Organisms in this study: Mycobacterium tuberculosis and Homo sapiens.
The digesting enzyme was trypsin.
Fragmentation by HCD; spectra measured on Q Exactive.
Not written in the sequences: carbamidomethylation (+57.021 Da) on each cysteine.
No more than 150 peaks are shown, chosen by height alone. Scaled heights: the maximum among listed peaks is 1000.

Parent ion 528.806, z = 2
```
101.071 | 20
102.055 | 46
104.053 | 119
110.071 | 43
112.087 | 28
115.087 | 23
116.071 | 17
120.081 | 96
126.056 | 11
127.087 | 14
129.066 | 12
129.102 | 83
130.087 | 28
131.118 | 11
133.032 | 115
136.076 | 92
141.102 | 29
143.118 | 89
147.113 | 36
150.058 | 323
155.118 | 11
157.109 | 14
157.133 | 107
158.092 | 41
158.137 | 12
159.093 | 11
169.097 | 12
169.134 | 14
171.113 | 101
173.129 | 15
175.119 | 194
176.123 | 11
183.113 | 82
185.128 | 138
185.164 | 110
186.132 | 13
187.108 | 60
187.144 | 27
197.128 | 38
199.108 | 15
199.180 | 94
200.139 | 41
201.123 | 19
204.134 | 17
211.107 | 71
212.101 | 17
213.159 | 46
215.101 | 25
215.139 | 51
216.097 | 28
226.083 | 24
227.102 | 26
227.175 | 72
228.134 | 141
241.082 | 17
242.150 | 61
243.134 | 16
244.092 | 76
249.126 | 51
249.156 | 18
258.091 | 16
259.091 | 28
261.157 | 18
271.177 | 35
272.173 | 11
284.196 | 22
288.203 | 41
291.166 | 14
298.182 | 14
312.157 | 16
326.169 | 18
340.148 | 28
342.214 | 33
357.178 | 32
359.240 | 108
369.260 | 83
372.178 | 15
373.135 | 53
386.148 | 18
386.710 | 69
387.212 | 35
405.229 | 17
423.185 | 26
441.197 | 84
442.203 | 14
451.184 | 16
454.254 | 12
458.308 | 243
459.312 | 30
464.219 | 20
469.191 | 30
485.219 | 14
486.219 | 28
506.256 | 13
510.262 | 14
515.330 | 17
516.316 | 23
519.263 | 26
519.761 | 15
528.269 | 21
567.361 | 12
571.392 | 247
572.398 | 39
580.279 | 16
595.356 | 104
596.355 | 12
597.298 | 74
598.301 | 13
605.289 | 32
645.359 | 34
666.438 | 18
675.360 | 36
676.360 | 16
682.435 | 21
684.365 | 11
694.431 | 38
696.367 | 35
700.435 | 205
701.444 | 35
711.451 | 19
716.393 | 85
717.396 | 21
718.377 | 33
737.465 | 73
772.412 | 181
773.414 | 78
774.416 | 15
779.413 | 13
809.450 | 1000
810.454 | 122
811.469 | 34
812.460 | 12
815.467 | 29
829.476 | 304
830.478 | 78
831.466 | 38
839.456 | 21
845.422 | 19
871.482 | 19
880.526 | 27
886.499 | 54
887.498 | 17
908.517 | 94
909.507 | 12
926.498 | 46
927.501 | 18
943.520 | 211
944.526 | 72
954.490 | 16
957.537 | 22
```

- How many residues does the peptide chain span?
  Its length is 9 residues.

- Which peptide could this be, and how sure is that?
  VQELAEVLR 99%

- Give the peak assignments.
  829.476 -> y7 | 700.435 -> y6 | 175.119 -> y1 | 228.134 -> b2 | 369.260 -> y3-H2O | 830.478 -> y7 13C | 211.107 -> b2-NH3 | 102.055 -> Imm-E | 200.139 -> a2 | 158.092 -> y1-NH3 | 288.203 -> y2 | 701.444 -> y6 13C | 271.177 -> y2-NH3 | 811.469 -> y7-H2O | 357.178 -> b3 | 340.148 -> b3-NH3 | 112.087 -> Imm-R-NH3 | 516.316 -> y4 | 957.537 -> y8 | 101.071 -> Imm-Q | 157.109 -> y1-H2O | 176.123 -> y1 13C